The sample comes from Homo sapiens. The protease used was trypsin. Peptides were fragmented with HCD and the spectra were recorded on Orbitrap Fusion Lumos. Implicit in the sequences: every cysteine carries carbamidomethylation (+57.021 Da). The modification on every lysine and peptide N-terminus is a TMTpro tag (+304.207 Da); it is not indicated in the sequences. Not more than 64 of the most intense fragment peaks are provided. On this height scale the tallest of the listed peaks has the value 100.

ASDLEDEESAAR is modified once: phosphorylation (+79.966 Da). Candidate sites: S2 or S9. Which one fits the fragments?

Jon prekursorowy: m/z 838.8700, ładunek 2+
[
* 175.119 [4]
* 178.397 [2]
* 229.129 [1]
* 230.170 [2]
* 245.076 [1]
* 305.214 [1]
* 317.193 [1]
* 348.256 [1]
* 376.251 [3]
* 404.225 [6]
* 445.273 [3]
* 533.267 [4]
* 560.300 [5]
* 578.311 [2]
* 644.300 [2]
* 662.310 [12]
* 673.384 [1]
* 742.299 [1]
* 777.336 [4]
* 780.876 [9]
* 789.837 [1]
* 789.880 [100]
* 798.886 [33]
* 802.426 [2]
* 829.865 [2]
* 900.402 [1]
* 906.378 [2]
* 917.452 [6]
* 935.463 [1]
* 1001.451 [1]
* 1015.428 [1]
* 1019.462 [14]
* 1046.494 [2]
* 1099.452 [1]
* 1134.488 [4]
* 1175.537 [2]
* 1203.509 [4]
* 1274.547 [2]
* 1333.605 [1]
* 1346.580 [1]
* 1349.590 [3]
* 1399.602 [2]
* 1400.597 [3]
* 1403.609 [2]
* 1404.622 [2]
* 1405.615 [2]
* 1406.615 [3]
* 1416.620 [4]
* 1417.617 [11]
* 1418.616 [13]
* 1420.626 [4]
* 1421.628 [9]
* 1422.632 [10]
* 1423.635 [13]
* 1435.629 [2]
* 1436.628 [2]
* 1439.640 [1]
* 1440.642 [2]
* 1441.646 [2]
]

The residue carrying it is S2: AS(+79.97)DLEDEESAAR. Judged by y4 at 404.225, y6 at 662.310 and y9 at 1019.462, the fit is to S2 and not to S9.

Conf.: confident, 99%
Assigned peaks:
m/z 175.12: y1
m/z 229.13: y2-NH3
m/z 245.08: internal-ED
m/z 305.21: cleaved tag
m/z 317.19: y3
m/z 348.26: a1
m/z 376.25: b1
m/z 404.23: y4
m/z 445.27: b2-H3PO4
m/z 533.27: y5
m/z 560.30: b3-H3PO4
m/z 644.30: y6-H2O
m/z 662.31: y6
m/z 673.38: b4-H3PO4
m/z 777.34: y7
m/z 789.88: p-H3PO4 2+
m/z 802.43: b5-H3PO4
m/z 829.87: p-H2O 2+
m/z 900.40: b5
m/z 906.38: y8
m/z 917.45: b6-H3PO4
m/z 1001.45: y9-H2O
m/z 1015.43: b6
m/z 1019.46: y9
m/z 1046.49: b7-H3PO4
m/z 1134.49: y10
m/z 1175.54: b8-H3PO4
m/z 1203.51: y11-H3PO4
m/z 1333.61: b10-H3PO4